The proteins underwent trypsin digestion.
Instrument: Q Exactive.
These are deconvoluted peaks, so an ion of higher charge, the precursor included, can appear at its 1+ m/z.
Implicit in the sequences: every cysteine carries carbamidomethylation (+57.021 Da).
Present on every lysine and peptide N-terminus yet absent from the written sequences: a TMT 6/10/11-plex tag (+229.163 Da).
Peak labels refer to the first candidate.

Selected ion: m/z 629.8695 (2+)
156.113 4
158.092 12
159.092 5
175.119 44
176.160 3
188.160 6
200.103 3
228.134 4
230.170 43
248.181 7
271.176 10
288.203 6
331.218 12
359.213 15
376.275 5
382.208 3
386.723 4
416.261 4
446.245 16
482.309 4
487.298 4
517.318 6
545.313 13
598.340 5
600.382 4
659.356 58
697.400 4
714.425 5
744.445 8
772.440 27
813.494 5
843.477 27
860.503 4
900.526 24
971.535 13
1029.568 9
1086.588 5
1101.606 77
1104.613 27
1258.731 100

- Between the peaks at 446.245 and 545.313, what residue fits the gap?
  The spacing comes out at 99.068. That corresponds to valine (V), residue mass 99.068.

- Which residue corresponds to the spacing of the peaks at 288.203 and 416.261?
  They sit 128.058 apart, and that matches glutamine (Q) (residue mass 128.059).

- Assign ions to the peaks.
  precursor 1258.731
b4 659.356
y1 175.119
intact tag 230.170
b6 843.477
b5 772.440
y8 900.526
b2 446.245
b1 359.213
b7 971.535
b3 545.313
a1 331.218
y1-NH3 158.092
y2-NH3 271.176
a5 744.445
y2 288.203
a3 517.318
y6 714.425
y7 813.494
y4 487.298
internal NL 228.134
y6-NH3 697.400
y3 416.261
y5 600.382
internal AQ 200.103

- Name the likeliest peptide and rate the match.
  ESVNLAQIR
Probability: 99%

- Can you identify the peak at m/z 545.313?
  Ion: b3. m/z: 545.313. Corresponds to the first 3 residues (ESV), charge 1+.

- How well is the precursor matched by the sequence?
  The deviation from the calculated m/z of 629.8695 is 0.0 ppm.

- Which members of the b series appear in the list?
  b1, b2, b3, b4, b5, b6 and b7.

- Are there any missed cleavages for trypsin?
  None.